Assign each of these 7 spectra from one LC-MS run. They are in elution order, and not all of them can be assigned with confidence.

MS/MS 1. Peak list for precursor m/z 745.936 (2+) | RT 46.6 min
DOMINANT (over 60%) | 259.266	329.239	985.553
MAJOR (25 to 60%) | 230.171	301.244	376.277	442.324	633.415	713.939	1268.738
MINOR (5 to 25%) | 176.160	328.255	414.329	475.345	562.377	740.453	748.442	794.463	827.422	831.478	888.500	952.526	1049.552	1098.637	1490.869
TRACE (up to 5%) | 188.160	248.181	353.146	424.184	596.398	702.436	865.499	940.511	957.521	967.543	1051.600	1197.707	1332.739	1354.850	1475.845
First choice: [TMT6plex]-VLPGM[Oxidation]N[Deamidated]ASVK[TMT6plex], secure, 99%
Chemical formula: C60[13C]8H117N13[15N]2O19S
Intensity explained: 72%
Identified fragments:
376.277 → y1
475.345 → y2
562.377 → y3
633.415 → y4
748.442 → y5
1049.552 → y8
329.239 → b1
442.324 → b2
596.398 → b4
831.478 → y6-CH4SO
888.500 → y7-CH4SO
985.553 → y8-CH4SO
1098.637 → y9-CH4SO
794.463 → b6-CH4SO
865.499 → b7-CH4SO
952.526 → b8-CH4SO
1051.600 → b9-CH4SO
301.244 → a1
414.329 → a2
713.939 → precursor-CH4SO^2+
1490.869 → precursor
230.171 → cleaved tag

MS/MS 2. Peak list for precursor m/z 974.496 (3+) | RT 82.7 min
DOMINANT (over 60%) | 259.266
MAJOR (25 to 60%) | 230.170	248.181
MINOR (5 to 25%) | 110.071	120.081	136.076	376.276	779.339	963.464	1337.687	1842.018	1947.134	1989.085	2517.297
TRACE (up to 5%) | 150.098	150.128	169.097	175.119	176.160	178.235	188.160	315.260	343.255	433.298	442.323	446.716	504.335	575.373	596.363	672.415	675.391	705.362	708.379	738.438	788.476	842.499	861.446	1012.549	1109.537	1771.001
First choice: [TMT6plex]-SYIN[Deamidated]SQGEIGM[Oxidation]FQLQHFVYGK[TMT6plex], favoured, 80% / something unlisted, outside chance, 20%
Identified fragments:
376.276 → y1
433.298 → y2
596.363 → y3
842.499 → y5
708.379 → b4
1109.537 → b8
963.464 → b7-NH3
110.071 → H immonium
120.081 → F immonium
136.076 → Y immonium
230.170 → cleaved tag

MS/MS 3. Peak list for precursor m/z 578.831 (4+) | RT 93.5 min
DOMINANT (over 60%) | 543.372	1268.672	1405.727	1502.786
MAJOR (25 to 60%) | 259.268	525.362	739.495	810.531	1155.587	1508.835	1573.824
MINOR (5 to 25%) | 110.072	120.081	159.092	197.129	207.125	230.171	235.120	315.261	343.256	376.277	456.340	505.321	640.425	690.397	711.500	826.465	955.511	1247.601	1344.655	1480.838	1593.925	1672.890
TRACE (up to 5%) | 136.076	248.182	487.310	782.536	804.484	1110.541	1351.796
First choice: [TMT6plex]-LLSPVAPHLAEELWEK[TMT6plex] and a sodium ion in place of a proton (+21.982 Da), position not fixed by the fragments, probable, 90%
Identified fragments:
376.277 → y1
505.321 → y2
804.484 → y4
1155.587 → y7
1268.672 → y8
1405.727 → y9
1502.786 → y10
1573.824 → y11
1672.890 → y12
343.256 → b1
456.340 → b2
543.372 → b3
640.425 → b4
739.495 → b5
810.531 → b6
690.397 → b11^2+
1508.835 → b12
487.310 → y2-H2O
525.362 → b3-H2O
315.261 → a1
711.500 → a5
782.536 → a6
1480.838 → a12
197.129 → int(PV)
207.125 → int(PH-CO)
235.120 → int(PH)
110.072 → H immonium
159.092 → W immonium
230.171 → cleaved tag

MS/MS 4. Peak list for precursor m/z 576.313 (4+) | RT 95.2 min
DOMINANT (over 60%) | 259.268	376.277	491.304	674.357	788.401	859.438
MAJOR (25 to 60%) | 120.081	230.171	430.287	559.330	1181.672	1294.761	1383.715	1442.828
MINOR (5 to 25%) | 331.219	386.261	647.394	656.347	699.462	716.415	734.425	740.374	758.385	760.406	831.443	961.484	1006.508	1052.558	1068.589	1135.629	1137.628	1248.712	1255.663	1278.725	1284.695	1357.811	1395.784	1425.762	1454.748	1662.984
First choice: no peptide assigned

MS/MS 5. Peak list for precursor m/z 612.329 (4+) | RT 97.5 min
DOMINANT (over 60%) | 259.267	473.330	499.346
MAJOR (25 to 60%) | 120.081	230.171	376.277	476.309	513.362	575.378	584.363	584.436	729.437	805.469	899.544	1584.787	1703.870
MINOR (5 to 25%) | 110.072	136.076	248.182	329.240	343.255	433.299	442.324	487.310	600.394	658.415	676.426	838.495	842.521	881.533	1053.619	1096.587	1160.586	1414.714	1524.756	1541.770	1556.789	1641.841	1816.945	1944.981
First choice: [TMT6plex]-VFVTEVQAESVQFLEPK[TMT6plex], carrying a calcium ion in place of two protons (+37.947 Da) at an undetermined site, probable, 90%
Identified fragments:
376.277 → y1
473.330 → y2
1414.714 → y10
1641.841 → y12
329.240 → b1
476.309 → b2
575.378 → b3
676.426 → b4
805.469 → b5
1584.787 → b12
584.363 → y3-H2O
1524.756 → y11-H2O
658.415 → b4-H2O
1556.789 → a12
120.081 → F immonium
230.171 → cleaved tag

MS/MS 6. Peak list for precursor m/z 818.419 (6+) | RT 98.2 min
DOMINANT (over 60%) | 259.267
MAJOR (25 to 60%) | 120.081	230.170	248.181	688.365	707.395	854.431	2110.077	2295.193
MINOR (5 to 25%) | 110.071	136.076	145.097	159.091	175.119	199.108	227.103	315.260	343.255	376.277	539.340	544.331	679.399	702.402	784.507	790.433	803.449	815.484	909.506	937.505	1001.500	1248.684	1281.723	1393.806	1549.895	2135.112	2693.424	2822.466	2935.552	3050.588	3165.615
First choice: [TMT6plex]-SINYM[Oxidation]FPELNITAN[Deamidated]DIESSWAGLRPLIHEEGK[TMT6plex]DPSEISR isolated at M+1, uncertain, 60% / [TMT6plex]-SINYM[Oxidation]FPELN[Deamidated]ITAN[Deamidated]DIESSWAGLRPLIHEEGK[TMT6plex]DPSEISR, outside chance, 15% / [TMT6plex]-SINYM[Oxidation]FPELN[Deamidated]ITANDIESSWAGLRPLIHEEGK[TMT6plex]DPSEISR isolated at M+1, outside chance, 10% / something unlisted, outside chance, 15%
A deamidated peptide is hard to tell from a heavier isotope of the unmodified one.
Identified fragments for the first candidate:
175.119 → y1
688.365 → y6
2693.424 → y22
2822.466 → y23
2935.552 → y24
3050.588 → y25
3165.615 → y26
544.331 → b3
707.395 → b4
854.431 → b5
1001.500 → b6
790.433 → b5-CH4SO
937.505 → b6-CH4SO
679.399 → a4
110.071 → H immonium
120.081 → F immonium
136.076 → Y immonium
159.091 → W immonium
230.170 → cleaved tag

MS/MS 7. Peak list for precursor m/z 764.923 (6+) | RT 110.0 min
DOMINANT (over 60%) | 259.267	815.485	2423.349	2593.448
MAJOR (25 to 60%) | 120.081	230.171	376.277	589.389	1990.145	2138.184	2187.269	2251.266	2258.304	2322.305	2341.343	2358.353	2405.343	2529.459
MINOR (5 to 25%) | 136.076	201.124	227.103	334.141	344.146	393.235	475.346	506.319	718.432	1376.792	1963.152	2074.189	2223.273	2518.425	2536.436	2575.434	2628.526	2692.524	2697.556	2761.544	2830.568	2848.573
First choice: [TMT6plex]-YLPATEK[TMT6plex]DK[TMT6plex]QEM[Oxidation]LATIGVSSIDDLFADIPENVK[TMT6plex] isolated at M+1, probable, 90%
Chemical formula: C194[13C]16H340N42[15N]4O64S
Intensity explained: 82%
Identified fragments:
376.277 → y1
475.346 → y2
589.389 → y3
718.432 → y4
815.485 → y5
393.235 → b1
506.319 → b2
1376.792 → b8
2138.184 → b12
2251.266 → b13
2322.305 → b14
2423.349 → b15
2536.436 → b16
2593.448 → b17
2692.524 → b18
2074.189 → b12-CH4SO
2187.269 → b13-CH4SO
2258.304 → b14-CH4SO
2405.343 → b15-H2O
2518.425 → b16-H2O
2529.459 → b17-CH4SO
2575.434 → b17-H2O
2628.526 → b18-CH4SO
2761.544 → b19-H2O
2848.573 → b20-H2O
2223.273 → a13
201.124 → int(SI)
227.103 → int(PE)
334.141 → int(FAD)
344.146 → int(IDD)
120.081 → F immonium
136.076 → Y immonium
230.171 → cleaved tag

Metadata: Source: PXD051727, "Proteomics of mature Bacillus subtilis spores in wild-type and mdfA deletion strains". The sample under study is from Bacillus subtilis PY79. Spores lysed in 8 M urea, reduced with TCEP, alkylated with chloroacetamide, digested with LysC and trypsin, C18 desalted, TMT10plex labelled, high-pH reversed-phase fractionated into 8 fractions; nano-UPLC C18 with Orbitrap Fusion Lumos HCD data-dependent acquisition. Recorded for this sample: strain: PY79; material: mature spores; extract: high pH reversed-phase peptide fraction; fraction: 5. Digestion: trypsin.